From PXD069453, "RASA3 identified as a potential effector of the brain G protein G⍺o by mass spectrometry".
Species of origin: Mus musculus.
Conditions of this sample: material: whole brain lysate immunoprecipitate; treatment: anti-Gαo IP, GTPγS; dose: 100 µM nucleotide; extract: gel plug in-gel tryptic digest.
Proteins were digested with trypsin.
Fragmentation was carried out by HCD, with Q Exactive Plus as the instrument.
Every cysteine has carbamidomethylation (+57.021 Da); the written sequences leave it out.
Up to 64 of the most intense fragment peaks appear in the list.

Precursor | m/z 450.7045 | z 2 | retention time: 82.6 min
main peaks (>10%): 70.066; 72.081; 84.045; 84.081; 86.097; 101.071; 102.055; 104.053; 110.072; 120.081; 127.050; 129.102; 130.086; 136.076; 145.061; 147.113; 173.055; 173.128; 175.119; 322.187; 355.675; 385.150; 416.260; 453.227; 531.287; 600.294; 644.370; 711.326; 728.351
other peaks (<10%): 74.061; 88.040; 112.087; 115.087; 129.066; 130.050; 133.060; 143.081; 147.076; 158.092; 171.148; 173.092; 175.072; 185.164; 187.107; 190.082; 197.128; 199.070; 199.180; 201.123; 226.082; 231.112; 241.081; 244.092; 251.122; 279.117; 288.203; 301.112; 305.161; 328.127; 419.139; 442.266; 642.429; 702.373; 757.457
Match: GDQFMFR
Probability: 0.99
Molecular formula: C40H57N11O11S; Monoisotopic mass: 899.3960 Da; Mass error: -1.7 ppm; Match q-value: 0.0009; Species: Mus musculus
Annotation: 175.119 is y(1), 322.187 is y(2), 453.227 is y(3), 600.294 is y(4), 728.351 is y(5), 173.055 is b(2), 301.112 is b(3), 158.092 is y(1)-NH3, 305.161 is y(2)-NH3, 711.326 is y(5)-NH3, 145.061 is a(2), 84.045 is imm(Q-NH3), 88.040 is imm(D), 101.071 is imm(Q), 104.053 is imm(M), 112.087 is imm(R-NH3), 120.081 is imm(F)